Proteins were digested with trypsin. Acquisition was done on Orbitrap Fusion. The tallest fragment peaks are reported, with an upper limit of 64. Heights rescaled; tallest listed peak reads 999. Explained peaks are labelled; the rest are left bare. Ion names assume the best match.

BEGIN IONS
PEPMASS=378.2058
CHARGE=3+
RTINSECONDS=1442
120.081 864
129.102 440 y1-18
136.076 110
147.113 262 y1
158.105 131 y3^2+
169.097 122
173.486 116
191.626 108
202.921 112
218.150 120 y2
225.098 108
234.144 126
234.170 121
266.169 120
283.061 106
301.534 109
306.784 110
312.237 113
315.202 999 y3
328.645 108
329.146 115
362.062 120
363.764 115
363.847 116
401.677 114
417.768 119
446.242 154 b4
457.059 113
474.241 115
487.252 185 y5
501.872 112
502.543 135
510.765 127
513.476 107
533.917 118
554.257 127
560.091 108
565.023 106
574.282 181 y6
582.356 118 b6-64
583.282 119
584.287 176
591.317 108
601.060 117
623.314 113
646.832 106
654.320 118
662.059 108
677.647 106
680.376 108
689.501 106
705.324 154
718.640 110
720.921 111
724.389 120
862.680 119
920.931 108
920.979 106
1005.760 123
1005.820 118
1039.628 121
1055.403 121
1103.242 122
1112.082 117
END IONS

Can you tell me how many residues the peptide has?
Length: 11 residues.

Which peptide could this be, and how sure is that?
#1 IKGM(ox)LSGDPAK [0.99]

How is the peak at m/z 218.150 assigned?
For m/z 218.150, the assignment is y2: the last 2 residues (AK), charge 1+.